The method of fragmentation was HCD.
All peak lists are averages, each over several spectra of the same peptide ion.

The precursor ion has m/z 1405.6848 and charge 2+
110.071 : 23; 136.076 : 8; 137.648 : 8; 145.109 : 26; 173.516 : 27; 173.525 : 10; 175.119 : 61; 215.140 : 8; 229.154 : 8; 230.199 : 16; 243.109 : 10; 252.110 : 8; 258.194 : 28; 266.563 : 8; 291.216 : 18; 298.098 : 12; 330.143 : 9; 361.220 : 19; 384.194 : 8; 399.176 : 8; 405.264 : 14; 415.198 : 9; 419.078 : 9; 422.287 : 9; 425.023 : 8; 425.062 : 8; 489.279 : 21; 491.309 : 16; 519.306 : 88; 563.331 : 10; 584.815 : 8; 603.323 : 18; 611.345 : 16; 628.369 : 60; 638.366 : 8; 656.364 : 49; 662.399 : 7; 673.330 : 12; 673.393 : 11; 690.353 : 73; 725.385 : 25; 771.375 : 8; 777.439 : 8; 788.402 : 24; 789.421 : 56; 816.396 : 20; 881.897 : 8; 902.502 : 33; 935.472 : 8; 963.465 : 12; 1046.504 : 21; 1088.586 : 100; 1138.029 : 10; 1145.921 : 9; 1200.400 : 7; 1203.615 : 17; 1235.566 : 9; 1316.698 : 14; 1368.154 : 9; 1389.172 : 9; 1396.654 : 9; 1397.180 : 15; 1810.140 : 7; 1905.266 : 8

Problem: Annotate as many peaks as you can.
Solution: 110.071 [immonium H] | 145.109 [intact tag] | 175.119 [y1+] | 230.199 [a1+] | 243.109 [NQ internal] | 252.110 [NH internal] | 258.194 [b1+] | 298.098 [HC[+57.0215] internal] | 330.143 [SNQ internal] | 361.220 [y3+] | 399.176 [FNH internal] | 405.264 [b2+] | 415.198 [IDW internal] | 489.279 [y4+] | 491.309 [a3+] | 519.306 [b3+] | 603.323 [y5+] | 628.369 [a4+] | 656.364 [b4+] | 673.330 [y6-NH3+] | 690.353 [y6+] | 788.402 [y13++] | 789.421 [y7+] | 816.396 [b5+] | 902.502 [y8+] | 935.472 [a6+] | 963.465 [b6+] | 1046.504 [b7-H2O+] | 1088.586 [y9+] | 1138.029 [y19-NH3++] | 1203.615 [y10+] | 1235.566 [b9+] | 1316.698 [y11+] | 1397.180 [prec-NH3++]

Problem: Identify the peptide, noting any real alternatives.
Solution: [+144.1021]-IFNHC[+57.0215]FTGNC[+57.0215]VIDWLVSNQSVR (confidence 99%)